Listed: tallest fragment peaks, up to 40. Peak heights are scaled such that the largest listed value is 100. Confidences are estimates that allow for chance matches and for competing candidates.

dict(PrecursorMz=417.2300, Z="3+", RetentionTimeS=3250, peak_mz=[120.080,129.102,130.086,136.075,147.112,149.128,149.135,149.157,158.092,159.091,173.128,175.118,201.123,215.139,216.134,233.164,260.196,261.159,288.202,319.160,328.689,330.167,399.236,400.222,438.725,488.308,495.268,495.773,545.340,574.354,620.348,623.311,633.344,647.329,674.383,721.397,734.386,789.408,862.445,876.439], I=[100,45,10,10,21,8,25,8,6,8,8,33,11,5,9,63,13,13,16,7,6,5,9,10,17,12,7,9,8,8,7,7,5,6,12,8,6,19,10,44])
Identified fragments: 175.12 [y1] | 545.34 [y4] | 674.38 [y5] | 789.41 [y6] | 876.44 [y7] | 438.73 [y7++] | 495.27 [y8++] | 261.16 [b2] | 158.09 [y1-NH3] | 328.69 [y5-H2O++] | 233.16 [a2] | 173.13 [int(LS-CO)] | 201.12 [int(LS)] | 120.08 [immonium F]
Candidate peptides:
* LFLSDEELKR [99%]
PTMs: none
Chemical formula: C56H92N14O18
Share of listed intensity explained: 55%
Bond coverage: 6 of 9
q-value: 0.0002
Neutral mass: 1248.668 Da
Order not fixed by the main ion series: L1-F2, E7-K9

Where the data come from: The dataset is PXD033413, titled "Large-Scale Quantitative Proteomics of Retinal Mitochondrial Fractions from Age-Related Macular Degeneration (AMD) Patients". The sample material stems from Homo sapiens. Sample conditions: material: retinal pigment epithelium, organelle-enriched fraction; clinical group: no AMD (Minnesota Grading System stage 1). The proteins had been digested by trypsin. Data acquired on Orbitrap Fusion Lumos.